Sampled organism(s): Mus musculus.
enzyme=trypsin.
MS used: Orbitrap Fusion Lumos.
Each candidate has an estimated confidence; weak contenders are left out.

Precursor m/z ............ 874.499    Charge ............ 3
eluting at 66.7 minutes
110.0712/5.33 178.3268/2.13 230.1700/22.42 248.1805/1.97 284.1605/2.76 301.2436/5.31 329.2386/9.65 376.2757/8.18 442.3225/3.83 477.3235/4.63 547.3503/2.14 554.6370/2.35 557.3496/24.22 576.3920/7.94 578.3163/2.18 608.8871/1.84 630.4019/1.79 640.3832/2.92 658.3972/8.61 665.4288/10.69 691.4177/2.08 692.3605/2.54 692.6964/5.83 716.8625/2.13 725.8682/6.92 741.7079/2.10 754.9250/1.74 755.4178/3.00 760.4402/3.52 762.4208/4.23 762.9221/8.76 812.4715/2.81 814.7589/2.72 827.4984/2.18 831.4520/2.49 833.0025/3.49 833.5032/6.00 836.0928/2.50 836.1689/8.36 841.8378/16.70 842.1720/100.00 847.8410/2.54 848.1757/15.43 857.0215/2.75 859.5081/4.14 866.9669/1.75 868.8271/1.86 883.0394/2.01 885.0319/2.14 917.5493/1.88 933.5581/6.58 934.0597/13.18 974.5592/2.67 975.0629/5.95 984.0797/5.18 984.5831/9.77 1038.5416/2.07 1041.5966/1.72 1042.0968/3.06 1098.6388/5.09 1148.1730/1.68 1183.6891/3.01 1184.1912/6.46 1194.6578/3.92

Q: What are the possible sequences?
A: (+229.16)-VLDTPGPVADLK(+229.16)VS(+79.97)DVTK(+229.16) (almost certain, 99%)

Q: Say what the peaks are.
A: 230.1700 is whole tag; 301.2436 is a1; 329.2386 is b1; 376.2757 is y1; 442.3225 is b2; 477.3235 is y2; 557.3496 is b3; 576.3920 is y3; 608.8871 is y7-H3PO4^2; 630.4019 is a4; 640.3832 is b4-H2O; 658.3972 is b4; 665.4288 is y8-H3PO4^2; 691.4177 is y4; 760.4402 is y5-H3PO4; 762.9221 is y9-H2O^2; 812.4715 is b6; 833.0025 is b12^2; 833.5032 is b12^2 13C; 841.8378 is precursor-H3PO4^3; 859.5081 is y6-H3PO4; 868.8271 is precursor-NH3^3; 885.0319 is y13-H3PO4^2; 933.5581 is y14-H3PO4^2; 934.0597 is y14-H3PO4^2 13C; 974.5592 is b15-H3PO4^2; 975.0629 is b15-H3PO4^2 13C; 984.0797 is y15-H3PO4^2; 984.5831 is y15-H3PO4^2 13C; 1041.5966 is y16-H3PO4^2; 1042.0968 is y16-H3PO4^2 13C; 1194.6578 is b10

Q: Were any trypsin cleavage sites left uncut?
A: Number missed: 1, directly after K12.

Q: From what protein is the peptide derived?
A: Titin (Ttn, A2ASS6), residues 20484 to 20501.

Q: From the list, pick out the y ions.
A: y1, y2, y3 and y4.

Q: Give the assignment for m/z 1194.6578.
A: What appears at m/z 1194.6578 is b10, namely the first 10 residues (VLDTPGPVAD), charge 1+.